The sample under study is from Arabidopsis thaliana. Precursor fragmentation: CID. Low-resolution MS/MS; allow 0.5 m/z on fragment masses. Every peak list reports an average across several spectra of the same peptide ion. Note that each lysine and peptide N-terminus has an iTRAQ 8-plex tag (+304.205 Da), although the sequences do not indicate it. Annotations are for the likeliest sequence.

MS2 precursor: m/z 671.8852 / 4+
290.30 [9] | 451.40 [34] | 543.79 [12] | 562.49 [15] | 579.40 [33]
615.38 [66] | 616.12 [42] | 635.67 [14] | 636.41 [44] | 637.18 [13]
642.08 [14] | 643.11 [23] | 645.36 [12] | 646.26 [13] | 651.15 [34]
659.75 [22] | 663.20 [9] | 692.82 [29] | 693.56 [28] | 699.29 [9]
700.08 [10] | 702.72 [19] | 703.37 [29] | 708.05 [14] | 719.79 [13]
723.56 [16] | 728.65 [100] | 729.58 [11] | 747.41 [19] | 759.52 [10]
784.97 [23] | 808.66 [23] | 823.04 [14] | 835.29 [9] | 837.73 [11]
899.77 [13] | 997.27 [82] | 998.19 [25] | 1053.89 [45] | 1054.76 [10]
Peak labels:
- y1 +K, 451.40
- y2 +Q, 579.40
- y2^2, 290.30
- y8^2, 636.41
- y10^2 +AI, 728.65
- y12^2 +NV, 835.29
- y13^2 +E, 899.77
- b4, 759.52
- b8^2, 615.38
- b9^2 +A, 651.15
- b15^2, 997.27
- b16^2 +I, 1053.89
- y2-NH3, 562.49
- b9-H2O^2, 642.08
Proposed peptides:
* IDLIQENVAINQHEAIQK | 0.99
PTMs: only the fixed ones | Molecular formula: C104[13C]14H198N32[15N]2O36 | Theoretical neutral mass: 2683.5118 Da | Explained intensity: 52% | Backbone bonds with an ion: 9 of 17 | Order not shown by the fragments: I1-I4, N7-V8, N11-A15